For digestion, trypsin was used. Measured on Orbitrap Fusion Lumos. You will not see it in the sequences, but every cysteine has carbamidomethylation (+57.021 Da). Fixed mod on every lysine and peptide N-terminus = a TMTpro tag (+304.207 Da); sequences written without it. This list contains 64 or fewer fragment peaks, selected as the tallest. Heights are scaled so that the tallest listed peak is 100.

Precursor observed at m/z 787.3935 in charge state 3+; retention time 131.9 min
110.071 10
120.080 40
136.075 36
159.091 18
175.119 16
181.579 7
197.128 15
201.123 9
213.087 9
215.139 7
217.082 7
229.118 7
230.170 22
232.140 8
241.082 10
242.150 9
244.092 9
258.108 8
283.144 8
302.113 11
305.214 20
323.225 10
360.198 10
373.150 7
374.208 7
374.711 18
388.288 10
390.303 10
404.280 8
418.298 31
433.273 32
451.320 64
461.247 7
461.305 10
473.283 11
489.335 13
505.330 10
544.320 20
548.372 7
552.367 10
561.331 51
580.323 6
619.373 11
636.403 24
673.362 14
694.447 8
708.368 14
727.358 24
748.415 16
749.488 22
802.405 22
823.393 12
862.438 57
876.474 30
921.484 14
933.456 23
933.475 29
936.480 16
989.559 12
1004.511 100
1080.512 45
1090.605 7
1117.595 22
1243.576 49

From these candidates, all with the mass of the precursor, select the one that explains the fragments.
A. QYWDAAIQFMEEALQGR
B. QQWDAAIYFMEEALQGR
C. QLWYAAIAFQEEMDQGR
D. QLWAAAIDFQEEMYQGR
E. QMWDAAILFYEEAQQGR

B (QQWDAAIYFMEEALQGR).

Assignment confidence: confident, 99%
Fragment matches: b(6) (1004.51), b(4) (862.44), b(2) (561.33), y(10) (1243.58), y(9) (1080.51), immonium F (120.08), immonium Y (136.08), b(1) (433.27), b(5) (933.48), y(7) (802.41), b(7) (1117.60), cleaved tag (305.21), y(5) (544.32), immonium W (159.09), y(1) (175.12), y(6) (673.36), int WD (302.11), y(4) (473.28), y(3) (360.20), int LQ (242.15), y(2) (232.14), int DAA (258.11), int WDA (373.15)